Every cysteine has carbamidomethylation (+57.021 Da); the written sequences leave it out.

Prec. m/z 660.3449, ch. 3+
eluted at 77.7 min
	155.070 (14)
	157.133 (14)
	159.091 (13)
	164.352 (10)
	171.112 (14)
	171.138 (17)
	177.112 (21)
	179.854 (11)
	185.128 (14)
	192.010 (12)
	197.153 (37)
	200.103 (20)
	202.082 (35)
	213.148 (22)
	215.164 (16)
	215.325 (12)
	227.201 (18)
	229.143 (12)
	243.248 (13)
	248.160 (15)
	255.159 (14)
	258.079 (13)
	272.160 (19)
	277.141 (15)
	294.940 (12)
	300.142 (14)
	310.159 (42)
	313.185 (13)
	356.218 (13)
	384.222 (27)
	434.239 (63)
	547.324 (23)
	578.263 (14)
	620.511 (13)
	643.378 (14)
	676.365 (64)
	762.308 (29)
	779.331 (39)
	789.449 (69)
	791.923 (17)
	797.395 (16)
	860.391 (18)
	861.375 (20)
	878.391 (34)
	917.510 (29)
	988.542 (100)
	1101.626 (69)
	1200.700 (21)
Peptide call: SNSFTNQVLAQIELWTK
Match confidence: firm, 99%
Mods: none
Error: -1.6 ppm
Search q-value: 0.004
Precursor neutral mass: 1978.013 Da
Specificity: one end was not made by the enzyme
Order not shown by the fragments: S1-N2, S3-Q7, T16-K17
Fragment annotation: internal LA-CO (157.133), imm(W) (159.091), internal LA (185.128), internal AQ (200.103), b2 (202.082), y2 (248.160), internal LAQ (313.185), internal IEL (356.218), y3 (434.239), y4 (547.324), y5 (676.365), b7-NH3 (762.308), b7 (779.331), y6 (789.449), b8-H2O (860.391), b8-NH3 (861.375), b8 (878.391), y7 (917.510), y8 (988.542), y9 (1101.626), y10 (1200.700)

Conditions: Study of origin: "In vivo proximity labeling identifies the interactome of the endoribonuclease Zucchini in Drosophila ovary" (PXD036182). Material from Drosophila melanogaster was analysed. Sample details: material: ovary; extract: streptavidin-enriched biotinylated peptides. Proteins were digested with trypsin. MS/MS on Orbitrap Eclipse, fragmentation by HCD.